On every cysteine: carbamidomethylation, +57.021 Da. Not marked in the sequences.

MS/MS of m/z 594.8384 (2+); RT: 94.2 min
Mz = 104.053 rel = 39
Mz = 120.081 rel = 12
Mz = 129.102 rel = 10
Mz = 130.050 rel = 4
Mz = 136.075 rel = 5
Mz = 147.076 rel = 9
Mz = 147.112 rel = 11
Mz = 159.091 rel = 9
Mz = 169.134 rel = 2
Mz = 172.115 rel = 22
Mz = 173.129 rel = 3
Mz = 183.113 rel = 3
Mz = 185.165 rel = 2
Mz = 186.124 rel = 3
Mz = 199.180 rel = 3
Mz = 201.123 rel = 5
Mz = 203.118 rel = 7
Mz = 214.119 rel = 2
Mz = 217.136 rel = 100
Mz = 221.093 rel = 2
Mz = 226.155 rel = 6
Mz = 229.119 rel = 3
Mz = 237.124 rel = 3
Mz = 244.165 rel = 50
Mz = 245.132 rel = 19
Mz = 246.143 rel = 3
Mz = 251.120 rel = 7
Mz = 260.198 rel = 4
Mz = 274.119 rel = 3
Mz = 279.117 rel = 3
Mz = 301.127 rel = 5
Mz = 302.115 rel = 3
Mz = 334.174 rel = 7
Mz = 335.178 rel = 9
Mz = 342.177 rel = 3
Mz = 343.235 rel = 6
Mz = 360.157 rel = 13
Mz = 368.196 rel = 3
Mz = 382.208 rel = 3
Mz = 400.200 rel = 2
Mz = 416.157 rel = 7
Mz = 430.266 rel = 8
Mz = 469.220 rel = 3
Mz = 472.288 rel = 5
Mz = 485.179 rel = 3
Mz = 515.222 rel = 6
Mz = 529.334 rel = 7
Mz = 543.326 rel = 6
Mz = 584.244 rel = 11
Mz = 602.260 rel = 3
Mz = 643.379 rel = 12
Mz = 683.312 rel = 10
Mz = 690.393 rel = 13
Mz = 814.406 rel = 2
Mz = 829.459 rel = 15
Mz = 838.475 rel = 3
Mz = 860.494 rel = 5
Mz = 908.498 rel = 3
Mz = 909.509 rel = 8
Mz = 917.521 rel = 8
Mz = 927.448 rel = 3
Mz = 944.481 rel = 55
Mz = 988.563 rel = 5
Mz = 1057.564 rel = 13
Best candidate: LSAGGLFAPISR
ID confidence: confident, 99%
Could also be: -
Precursor mass error: -3.4 ppm
Intensity explained: 22%
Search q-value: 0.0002
Fragment assignments:
Mz = 104.053 rel = 39 ann = unknown
Mz = 120.081 rel = 12 ann = imm(F)
Mz = 129.102 rel = 10 ann = unknown
Mz = 130.050 rel = 4 ann = unknown
Mz = 136.075 rel = 5 ann = unknown
Mz = 147.076 rel = 9 ann = unknown
Mz = 147.112 rel = 11 ann = unknown
Mz = 159.091 rel = 9 ann = unknown
Mz = 169.134 rel = 2 ann = unknown
Mz = 172.115 rel = 22 ann = unknown
Mz = 173.129 rel = 3 ann = a2
Mz = 183.113 rel = 3 ann = b2-H2O
Mz = 185.165 rel = 2 ann = unknown
Mz = 186.124 rel = 3 ann = unknown
Mz = 199.180 rel = 3 ann = unknown
Mz = 201.123 rel = 5 ann = b2
Mz = 203.118 rel = 7 ann = unknown
Mz = 214.119 rel = 2 ann = unknown
Mz = 217.136 rel = 100 ann = unknown
Mz = 221.093 rel = 2 ann = unknown
Mz = 226.155 rel = 6 ann = unknown
Mz = 229.119 rel = 3 ann = unknown
Mz = 237.124 rel = 3 ann = unknown
Mz = 244.165 rel = 50 ann = a3
Mz = 245.132 rel = 19 ann = unknown
Mz = 246.143 rel = 3 ann = unknown
Mz = 251.120 rel = 7 ann = unknown
Mz = 260.198 rel = 4 ann = unknown
Mz = 274.119 rel = 3 ann = unknown
Mz = 279.117 rel = 3 ann = unknown
Mz = 301.127 rel = 5 ann = unknown
Mz = 302.115 rel = 3 ann = unknown
Mz = 334.174 rel = 7 ann = unknown
Mz = 335.178 rel = 9 ann = unknown
Mz = 342.177 rel = 3 ann = unknown
Mz = 343.235 rel = 6 ann = unknown
Mz = 360.157 rel = 13 ann = unknown
Mz = 368.196 rel = 3 ann = b5-H2O
Mz = 382.208 rel = 3 ann = unknown
Mz = 400.200 rel = 2 ann = unknown
Mz = 416.157 rel = 7 ann = unknown
Mz = 430.266 rel = 8 ann = unknown
Mz = 469.220 rel = 3 ann = unknown
Mz = 472.288 rel = 5 ann = y4
Mz = 485.179 rel = 3 ann = unknown
Mz = 515.222 rel = 6 ann = unknown
Mz = 529.334 rel = 7 ann = unknown
Mz = 543.326 rel = 6 ann = y5
Mz = 584.244 rel = 11 ann = unknown
Mz = 602.260 rel = 3 ann = unknown
Mz = 643.379 rel = 12 ann = unknown
Mz = 683.312 rel = 10 ann = unknown
Mz = 690.393 rel = 13 ann = y6
Mz = 814.406 rel = 2 ann = unknown
Mz = 829.459 rel = 15 ann = unknown
Mz = 838.475 rel = 3 ann = unknown
Mz = 860.494 rel = 5 ann = y8
Mz = 908.498 rel = 3 ann = unknown
Mz = 909.509 rel = 8 ann = b10-H2O
Mz = 917.521 rel = 8 ann = y9
Mz = 927.448 rel = 3 ann = unknown
Mz = 944.481 rel = 55 ann = unknown
Mz = 988.563 rel = 5 ann = y10
Mz = 1057.564 rel = 13 ann = y11-H2O
Apparently also in the isolation window: MLDWNVSVPK, charge 2, m/z 594.81; its peaks: y1 147.112, b2 245.132, y3 343.235, b3 360.157, y4 430.266, y5 529.334, y6 643.379, y7 829.459, y8 944.481

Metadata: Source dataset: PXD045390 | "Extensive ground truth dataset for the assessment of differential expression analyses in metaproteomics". Digestion: trypsin. MS instrument: Orbitrap Exploris 480 | fragmentation: HCD.